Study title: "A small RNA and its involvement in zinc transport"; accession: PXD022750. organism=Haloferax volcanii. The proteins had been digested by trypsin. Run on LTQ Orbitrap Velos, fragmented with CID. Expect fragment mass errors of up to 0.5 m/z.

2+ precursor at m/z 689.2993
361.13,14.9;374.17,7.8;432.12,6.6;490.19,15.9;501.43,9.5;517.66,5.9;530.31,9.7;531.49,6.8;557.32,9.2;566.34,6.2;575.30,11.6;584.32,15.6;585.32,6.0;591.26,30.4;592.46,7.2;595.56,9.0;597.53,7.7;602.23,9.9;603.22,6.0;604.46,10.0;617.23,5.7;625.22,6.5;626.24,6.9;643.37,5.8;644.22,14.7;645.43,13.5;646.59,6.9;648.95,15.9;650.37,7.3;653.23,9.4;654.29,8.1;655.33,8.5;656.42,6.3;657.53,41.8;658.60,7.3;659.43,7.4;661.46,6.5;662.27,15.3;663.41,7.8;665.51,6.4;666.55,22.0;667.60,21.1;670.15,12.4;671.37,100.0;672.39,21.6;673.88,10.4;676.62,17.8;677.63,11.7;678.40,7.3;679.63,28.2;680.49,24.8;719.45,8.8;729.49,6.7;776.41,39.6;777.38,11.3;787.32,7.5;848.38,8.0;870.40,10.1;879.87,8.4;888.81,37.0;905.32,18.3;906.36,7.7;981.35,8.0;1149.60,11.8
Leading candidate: EVDEEGQTEWR, very strong
Calculated monoisotopic mass: 1376.5844 Da
Mass error: -0.3 ppm
Intensity explained: 27%
From protein: Translation initiation factor 2 subunit gamma (eif2g, A0A6C0UWI7)
Location: 258-268
Residues the ladder does not order: E1-V2, W10-R11
Peak annotations:
- y6, 776.41
- y4, 591.26
- y7, 905.32
- y3, 490.19
- b5-H2O, 584.32
- y2, 361.13
- y9, 1149.60
- y9++, 575.30
- y6 isotope, 777.38
- b8-H2O, 870.40
- b5, 602.23
- y5, 719.45
- y7 isotope, 906.36
- b7, 787.32
- b6, 659.43
- y4 isotope, 592.46
- b5-H2O isotope, 585.32
- y8++, 517.66